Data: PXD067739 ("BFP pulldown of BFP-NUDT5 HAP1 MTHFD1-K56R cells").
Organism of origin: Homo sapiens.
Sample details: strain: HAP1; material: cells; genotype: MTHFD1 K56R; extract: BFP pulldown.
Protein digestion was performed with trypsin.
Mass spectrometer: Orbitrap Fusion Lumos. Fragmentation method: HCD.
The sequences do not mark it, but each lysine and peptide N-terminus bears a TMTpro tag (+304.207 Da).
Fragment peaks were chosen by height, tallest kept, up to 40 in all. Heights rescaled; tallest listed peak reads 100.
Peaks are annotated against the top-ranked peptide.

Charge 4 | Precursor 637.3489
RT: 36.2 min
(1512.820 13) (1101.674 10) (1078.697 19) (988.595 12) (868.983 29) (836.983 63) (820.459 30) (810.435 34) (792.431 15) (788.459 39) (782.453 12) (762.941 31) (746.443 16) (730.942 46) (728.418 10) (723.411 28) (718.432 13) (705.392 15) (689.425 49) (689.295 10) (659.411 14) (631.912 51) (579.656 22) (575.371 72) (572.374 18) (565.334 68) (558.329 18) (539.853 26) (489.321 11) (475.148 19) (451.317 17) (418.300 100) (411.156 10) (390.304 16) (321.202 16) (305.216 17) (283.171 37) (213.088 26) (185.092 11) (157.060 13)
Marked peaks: 451.32 = y1, 489.32 = y6 2+, 1078.70 = y7, 539.85 = y7 2+, 575.37 = y8 2+, 631.91 = y9 2+, 689.43 = y10 2+, 762.94 = y11 2+, 820.46 = y12 2+, 868.98 = y13 2+, 579.66 = y13 3+, 418.30 = b1, 565.33 = b2, 723.41 = b4, 810.44 = b5, 730.94 = y11-CH4SO 2+, 788.46 = y12-CH4SO 2+, 836.98 = y13-CH4SO 2+, 572.37 = b3-CH4SO, 659.41 = b4-CH4SO, 705.39 = b4-H2O, 746.44 = b5-CH4SO, 792.43 = b5-H2O, 390.30 = a1, 185.09 = int(SP), 213.09 = int(PD), 475.15 = int(PDM[+15.9949]D), 305.22 = tag ion
Top hit: IM[+15.9949]ASSPDM[+15.9949]DLATVSALRK (confidence 99%)
Chemical formula: C96[13C]14H190N24[15N]4O35S2
Monoisotopic mass: 2545.3741 Da
Source protein: Pyrroline-5-carboxylate reductase 1, mitochondrial (PYCR1, P32322)
Protein positions: 30-47
Organism: Homo sapiens